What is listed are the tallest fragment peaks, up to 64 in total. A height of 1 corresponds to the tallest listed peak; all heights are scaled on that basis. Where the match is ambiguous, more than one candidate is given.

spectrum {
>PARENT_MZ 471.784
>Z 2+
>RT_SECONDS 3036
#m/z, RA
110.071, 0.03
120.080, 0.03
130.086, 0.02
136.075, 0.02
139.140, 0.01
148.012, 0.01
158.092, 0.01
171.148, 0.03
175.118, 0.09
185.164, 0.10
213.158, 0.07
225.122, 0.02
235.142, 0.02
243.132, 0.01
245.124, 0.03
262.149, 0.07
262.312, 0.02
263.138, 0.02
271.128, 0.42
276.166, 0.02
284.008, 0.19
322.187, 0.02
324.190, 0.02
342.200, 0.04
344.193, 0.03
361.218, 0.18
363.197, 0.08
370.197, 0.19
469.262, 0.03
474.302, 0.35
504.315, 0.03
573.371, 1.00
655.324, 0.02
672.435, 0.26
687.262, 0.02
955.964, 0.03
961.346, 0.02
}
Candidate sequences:
* (ac)-DLVVLVSR | 99%
Elemental formula: C42H75N11O13; Backbone bonds with an ion: 6 of 7; From protein: Acetyl-coenzyme A thioesterase (ACOT12, Q8WYK0); Protein positions: 450-457
Explained peaks:
mz,ion
158.092,y1-NH3
175.118,y1
185.164,internal-LV-CO
213.158,internal-LV
243.132,a2
245.124,y2-NH3
262.149,y2
271.128,b2
342.200,a3
344.193,y3-NH3
361.218,y3
370.197,b3
469.262,b4
474.302,y4
573.371,y5
672.435,y6

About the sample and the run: Taxonomy: Homo sapiens. Cleavage enzyme: trypsin. Fragmentation: HCD.